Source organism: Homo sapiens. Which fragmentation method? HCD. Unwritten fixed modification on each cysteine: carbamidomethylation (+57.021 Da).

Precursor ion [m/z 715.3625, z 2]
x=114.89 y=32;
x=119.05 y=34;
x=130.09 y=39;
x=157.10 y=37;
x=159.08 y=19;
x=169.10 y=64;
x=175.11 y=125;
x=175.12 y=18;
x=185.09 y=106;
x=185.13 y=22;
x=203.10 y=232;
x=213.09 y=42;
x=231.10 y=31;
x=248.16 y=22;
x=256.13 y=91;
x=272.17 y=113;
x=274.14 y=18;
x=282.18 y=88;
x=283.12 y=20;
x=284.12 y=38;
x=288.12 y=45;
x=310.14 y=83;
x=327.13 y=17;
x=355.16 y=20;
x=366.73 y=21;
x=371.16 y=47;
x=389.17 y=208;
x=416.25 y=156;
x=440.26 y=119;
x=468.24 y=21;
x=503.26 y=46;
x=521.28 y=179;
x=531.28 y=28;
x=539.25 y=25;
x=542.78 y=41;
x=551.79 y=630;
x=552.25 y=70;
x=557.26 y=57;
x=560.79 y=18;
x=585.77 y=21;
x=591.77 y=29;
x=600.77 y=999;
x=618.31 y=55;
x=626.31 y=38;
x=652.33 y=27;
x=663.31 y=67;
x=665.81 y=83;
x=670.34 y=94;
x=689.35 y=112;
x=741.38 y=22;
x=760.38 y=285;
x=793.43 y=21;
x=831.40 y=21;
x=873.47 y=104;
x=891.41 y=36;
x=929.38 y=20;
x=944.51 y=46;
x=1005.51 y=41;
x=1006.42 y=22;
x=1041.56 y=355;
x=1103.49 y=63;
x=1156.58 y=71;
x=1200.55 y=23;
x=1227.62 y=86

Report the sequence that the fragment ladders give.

With m/z 715.3625 and charge 2+, the precursor has a neutral mass of 1428.710 Da.

y ladder, starting at 19.018 for water plus a proton, read from the C-terminus:
y2 248.16: +229.14 = a gap that may be K + T (this step gives no order)
y4 416.25: +168.09 = a gap that may be A + P (this step gives no order)
y5 531.28: +115.03 = D
y6 618.31: +87.03 = S
y7 689.35: +71.04 = A
y8 760.38: +71.03 = A
y9 873.47: +113.09 = L/I
y10 944.51: +71.04 = A
y11 1041.56: +97.05 = P
y12 1156.58: +115.02 = D
y13 1227.62: +71.04 = A
The last y ion falls 202.10 short of MH+, which corresponds to maybe T + T

b series, read from the N-terminus, beginning at a proton (1.007):
b2 203.10: +202.09 = a gap that may be A + M, or T + T (this step gives no order)
b3 274.14: +71.04 = A
b4 389.17: +115.03 = D
b6 557.26: +168.09 = a gap that may be A + P (this step gives no order)
b7 670.34: +113.08 = L/I
b8 741.38: +71.04 = A

Reading, N- to C-terminus: <gap 202.09>ADPALAASD<gap 168.09><gap 229.14> (unresolved stretches are given as masses). L = Leu or Ile.

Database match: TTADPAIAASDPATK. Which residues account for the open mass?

202.09 = TT (calculated 202.095)
168.09 = PA (calculated 168.090)
229.14 = TK (calculated 229.143)
The peptide's calculated mass is 1428.710 Da.

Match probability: 0.99
Fragment assignments: 1041.56 [y11]; 760.38 [y8]; 203.10 [b2]; 389.17 [b4]; 521.28 [y11 2+]; 416.25 [y4]; 175.11 [a2]; 689.35 [y7]; 185.09 [b2-H2O]; 873.47 [y9]; 670.34 [b7]; 256.13 [b3-H2O]; 282.18 [int(PAI)]; 1227.62 [y13]; 1156.58 [y12]; 169.10 [int(PA)]; 557.26 [b6]; 618.31 [y6]; 371.16 [b4-H2O]; 944.51 [y10]; 288.12 [int(TAD)]; 213.09 [int(DP)]; 130.09 [y1-NH3]; 284.12 [int(ADP)]; 531.28 [y5]; 652.33 [b7-H2O]; 539.25 [b6-H2O]; 185.13 [int(AI)]; 248.16 [y2]; 741.38 [b8]; 355.16 [int(ADPA)]; 159.08 [int(AS)]; 274.14 [b3]